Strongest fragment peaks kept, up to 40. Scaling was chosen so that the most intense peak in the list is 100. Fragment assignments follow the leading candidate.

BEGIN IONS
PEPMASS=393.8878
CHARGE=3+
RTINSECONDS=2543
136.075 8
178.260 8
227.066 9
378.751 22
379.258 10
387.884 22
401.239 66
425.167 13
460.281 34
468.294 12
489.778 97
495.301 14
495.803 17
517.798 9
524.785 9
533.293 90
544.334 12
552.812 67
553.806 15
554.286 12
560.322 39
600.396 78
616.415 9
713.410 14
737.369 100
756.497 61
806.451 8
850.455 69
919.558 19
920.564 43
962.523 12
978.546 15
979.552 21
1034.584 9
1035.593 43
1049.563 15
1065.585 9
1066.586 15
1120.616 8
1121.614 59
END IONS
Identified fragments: [(616.415, "y5"), (468.294, "y7^2"), (600.396, "z5"), (756.497, "z6"), (378.751, "z6^2"), (919.558, "z7"), (460.281, "z7^2"), (1034.584, "z8"), (517.798, "z8^2"), (524.785, "b8^2"), (425.167, "c3"), (737.369, "c5"), (850.455, "c6"), (978.546, "c7"), (489.778, "c7^2"), (1065.585, "c8"), (533.293, "c8^2"), (920.564, "z7+H"), (1035.593, "z8+H"), (227.066, "b2-H2O"), (387.884, "prec-H2O^3"), (136.075, "imm(Y)")]
Match: EDYRRLKSL [99%]
PTMs: none
Calculated mass: 1178.6408 Da
Precursor error: +0.7 ppm
Matched intensity: 65%
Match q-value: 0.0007
Protein match: Ribosome production factor 2 homolog (RPF2, Q9H7B2)
Position in protein: 154-162
Organism: Homo sapiens

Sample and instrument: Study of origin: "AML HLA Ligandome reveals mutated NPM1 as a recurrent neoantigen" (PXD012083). Taxon: Homo sapiens. Sample conditions: clinical group: acute myeloid leukemia; extract: HLA-bound peptides (immunoprecipitation). Undigested sample; no protease applied. MS2 fragmentation method: EThcD.